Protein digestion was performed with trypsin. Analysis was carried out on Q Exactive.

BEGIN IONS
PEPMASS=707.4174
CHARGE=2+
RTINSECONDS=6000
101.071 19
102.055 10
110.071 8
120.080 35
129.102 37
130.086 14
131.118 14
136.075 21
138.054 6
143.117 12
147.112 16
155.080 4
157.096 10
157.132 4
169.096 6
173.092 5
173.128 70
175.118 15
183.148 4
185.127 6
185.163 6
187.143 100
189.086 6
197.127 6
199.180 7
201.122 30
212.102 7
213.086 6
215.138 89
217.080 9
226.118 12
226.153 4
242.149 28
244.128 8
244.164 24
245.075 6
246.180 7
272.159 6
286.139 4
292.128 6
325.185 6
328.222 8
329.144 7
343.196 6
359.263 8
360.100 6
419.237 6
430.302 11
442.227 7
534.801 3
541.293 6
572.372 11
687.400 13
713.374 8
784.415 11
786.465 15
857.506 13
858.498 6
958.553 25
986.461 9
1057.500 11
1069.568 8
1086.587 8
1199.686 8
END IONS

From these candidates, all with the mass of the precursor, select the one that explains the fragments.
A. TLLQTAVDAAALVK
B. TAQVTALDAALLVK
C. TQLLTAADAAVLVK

A: TLLQTAVDAAALVK.

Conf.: 0.99
Explained peaks: 147.112 -> y1 +K, 246.180 -> y2 +V, 359.263 -> y3 +L, 430.302 -> y4 +A, 572.372 -> y6 +AA, 687.400 -> y7 +D, 786.465 -> y8 +V, 857.506 -> y9 +A, 958.553 -> y10 +T, 1199.686 -> y12 +LQ, 215.138 -> b2 +TL, 328.222 -> b3 +L, 129.102 -> y1-H2O, 130.086 -> y1-NH3, 534.801 -> y11-H2O++, 197.127 -> b2-H2O, 187.143 -> a2, 272.159 -> internal TAV, 286.139 -> internal AVD, 325.185 -> internal LQT-H2O, 329.144 -> internal DAAA, 343.196 -> internal LQT, 101.071 -> immonium Q